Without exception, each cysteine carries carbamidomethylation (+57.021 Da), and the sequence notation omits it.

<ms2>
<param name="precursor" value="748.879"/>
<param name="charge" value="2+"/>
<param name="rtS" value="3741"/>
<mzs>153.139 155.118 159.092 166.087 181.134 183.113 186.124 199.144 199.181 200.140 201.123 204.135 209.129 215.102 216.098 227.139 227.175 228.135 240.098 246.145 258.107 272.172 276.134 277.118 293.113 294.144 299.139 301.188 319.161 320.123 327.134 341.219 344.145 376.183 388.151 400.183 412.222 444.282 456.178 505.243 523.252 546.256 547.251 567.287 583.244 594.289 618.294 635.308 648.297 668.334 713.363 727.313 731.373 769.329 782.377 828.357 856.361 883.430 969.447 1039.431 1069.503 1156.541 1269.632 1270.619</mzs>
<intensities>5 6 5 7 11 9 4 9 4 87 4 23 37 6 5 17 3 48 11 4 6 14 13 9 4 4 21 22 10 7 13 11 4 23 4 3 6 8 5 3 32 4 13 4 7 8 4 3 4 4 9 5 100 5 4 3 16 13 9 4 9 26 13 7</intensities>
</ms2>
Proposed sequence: NIISWTNTHEPGK, 0.99
Monoisotopic mass: 1495.7419 Da; Share of listed intensity explained: 35%; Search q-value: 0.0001; From protein: Nidogen (100286769, A0A8R2G7Q2); Taxon: Bombyx mori
Ions assigned: 204.135 is y2 | 301.188 is y3 | 567.287 is y5 | 668.334 is y6 | 782.377 is y7 | 883.430 is y8 | 1069.503 is y9 | 1156.541 is y10 | 1269.632 is y11 | 635.308 is y11++ | 228.135 is b2 | 341.219 is b3 | 186.124 is y2-H2O | 412.222 is y4-H2O | 200.140 is a2 | 159.092 is Imm-W

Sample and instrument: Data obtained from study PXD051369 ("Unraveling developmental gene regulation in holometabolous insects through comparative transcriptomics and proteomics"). The sample was obtained from Bombyx mori. Conditions of this sample: material: whole animal; time: egg, freshly laid (white); stage: egg. The peptides result from digestion with trypsin. How were the spectra acquired? On Orbitrap Exploris 480, using HCD.